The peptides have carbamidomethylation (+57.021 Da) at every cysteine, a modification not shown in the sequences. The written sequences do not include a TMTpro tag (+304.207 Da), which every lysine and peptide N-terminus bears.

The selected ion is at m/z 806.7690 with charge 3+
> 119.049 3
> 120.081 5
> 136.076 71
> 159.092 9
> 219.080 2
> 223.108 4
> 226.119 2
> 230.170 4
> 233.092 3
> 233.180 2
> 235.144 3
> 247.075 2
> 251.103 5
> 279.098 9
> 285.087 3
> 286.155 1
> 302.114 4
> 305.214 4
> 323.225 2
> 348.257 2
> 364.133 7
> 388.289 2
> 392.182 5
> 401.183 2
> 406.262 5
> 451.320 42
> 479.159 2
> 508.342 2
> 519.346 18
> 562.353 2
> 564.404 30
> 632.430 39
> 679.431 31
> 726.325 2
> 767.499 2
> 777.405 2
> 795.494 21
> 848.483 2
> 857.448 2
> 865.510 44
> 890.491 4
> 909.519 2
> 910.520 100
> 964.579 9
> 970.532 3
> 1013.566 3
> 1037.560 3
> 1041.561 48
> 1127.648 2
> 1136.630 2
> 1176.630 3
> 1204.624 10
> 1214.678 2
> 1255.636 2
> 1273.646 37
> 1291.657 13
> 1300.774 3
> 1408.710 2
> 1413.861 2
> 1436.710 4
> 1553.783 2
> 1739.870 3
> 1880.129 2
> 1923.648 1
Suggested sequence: TILYDMYSYVWDIK, 0.99
Modifications: only the fixed ones
Chemical formula: C103[13C]14H174N18[15N]4O30S
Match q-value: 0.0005
Matched peaks:
> 119.049 3 = unknown
> 120.081 5 = unknown
> 136.076 71 = Imm-Y
> 159.092 9 = Imm-W
> 219.080 2 = internal DM-CO
> 223.108 4 = internal YS-CO
> 226.119 2 = unknown
> 230.170 4 = unknown
> 233.092 3 = internal YS-H2O
> 233.180 2 = unknown
> 235.144 3 = unknown
> 247.075 2 = internal DM
> 251.103 5 = internal YS
> 279.098 9 = internal YD
> 285.087 3 = unknown
> 286.155 1 = internal VW
> 302.114 4 = internal WD
> 305.214 4 = cleaved tag
> 323.225 2 = unknown
> 348.257 2 = unknown
> 364.133 7 = unknown
> 388.289 2 = unknown
> 392.182 5 = internal LYD
> 401.183 2 = internal VWD
> 406.262 5 = b1
> 451.320 42 = y1
> 479.159 2 = unknown
> 508.342 2 = unknown
> 519.346 18 = b2
> 562.353 2 = unknown
> 564.404 30 = y2
> 632.430 39 = b3
> 679.431 31 = y3
> 726.325 2 = unknown
> 767.499 2 = a4
> 777.405 2 = unknown
> 795.494 21 = b4
> 848.483 2 = y4-NH3
> 857.448 2 = unknown
> 865.510 44 = y4
> 890.491 4 = unknown
> 909.519 2 = unknown
> 910.520 100 = b5
> 964.579 9 = y5
> 970.532 3 = unknown
> 1013.566 3 = a6
> 1037.560 3 = unknown
> 1041.561 48 = b6
> 1127.648 2 = y6
> 1136.630 2 = unknown
> 1176.630 3 = a7
> 1204.624 10 = b7
> 1214.678 2 = y7
> 1255.636 2 = unknown
> 1273.646 37 = b8-H2O
> 1291.657 13 = b8
> 1300.774 3 = unknown
> 1408.710 2 = unknown
> 1413.861 2 = unknown
> 1436.710 4 = b9-H2O
> 1553.783 2 = b10
> 1739.870 3 = b11
> 1880.129 2 = unknown
> 1923.648 1 = unknown

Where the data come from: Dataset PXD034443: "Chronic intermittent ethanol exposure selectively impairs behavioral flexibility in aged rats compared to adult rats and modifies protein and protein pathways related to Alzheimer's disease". Sample organism: Rattus norvegicus. Sample details: material: hippocampus; time: aged (70 weeks old at start); tmt mix: ethanol gavage and water gavage rats; fraction: 5. enzyme=trypsin. Instrument = Q Exactive HF.